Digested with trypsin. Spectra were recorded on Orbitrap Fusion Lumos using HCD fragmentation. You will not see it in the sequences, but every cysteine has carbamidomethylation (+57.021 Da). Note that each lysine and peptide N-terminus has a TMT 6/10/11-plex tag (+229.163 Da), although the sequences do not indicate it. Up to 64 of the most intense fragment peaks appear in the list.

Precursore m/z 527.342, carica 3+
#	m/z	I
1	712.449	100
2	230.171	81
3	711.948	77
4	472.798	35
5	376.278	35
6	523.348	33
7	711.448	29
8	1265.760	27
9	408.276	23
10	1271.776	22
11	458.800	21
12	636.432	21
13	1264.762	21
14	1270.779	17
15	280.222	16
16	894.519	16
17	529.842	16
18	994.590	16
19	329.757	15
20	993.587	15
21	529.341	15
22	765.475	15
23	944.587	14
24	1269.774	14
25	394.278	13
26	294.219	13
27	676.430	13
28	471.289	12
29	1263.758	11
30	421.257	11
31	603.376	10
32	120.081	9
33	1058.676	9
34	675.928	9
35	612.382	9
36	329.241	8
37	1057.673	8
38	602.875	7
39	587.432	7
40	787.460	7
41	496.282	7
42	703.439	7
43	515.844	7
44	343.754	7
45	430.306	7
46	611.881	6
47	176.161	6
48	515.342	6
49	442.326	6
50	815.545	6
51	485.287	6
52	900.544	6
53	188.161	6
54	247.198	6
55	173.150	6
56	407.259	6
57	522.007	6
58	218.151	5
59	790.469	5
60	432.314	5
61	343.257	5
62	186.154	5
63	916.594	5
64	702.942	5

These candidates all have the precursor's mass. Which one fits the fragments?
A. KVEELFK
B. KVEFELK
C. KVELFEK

Final answer: A, KVEELFK. Matched b and y ions by option: 16 for A, 10 for B and 10 for C.

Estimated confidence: 0.99
Assigned peaks: [(230.171, "cleaved tag"), (472.798, "b4++"), (376.278, "y1"), (523.348, "y2"), (408.276, "b3++"), (636.432, "y3"), (894.519, "y5"), (529.842, "b5++ iso1"), (994.590, "y6 iso1"), (993.587, "y6"), (529.341, "b5++"), (765.475, "y4"), (944.587, "b4"), (294.219, "b1++"), (603.376, "b6++ iso1"), (120.081, "immonium F"), (1058.676, "b5 iso1"), (1057.673, "b5"), (602.875, "b6++"), (587.432, "b1"), (343.754, "b2++"), (815.545, "b3"), (916.594, "a4")]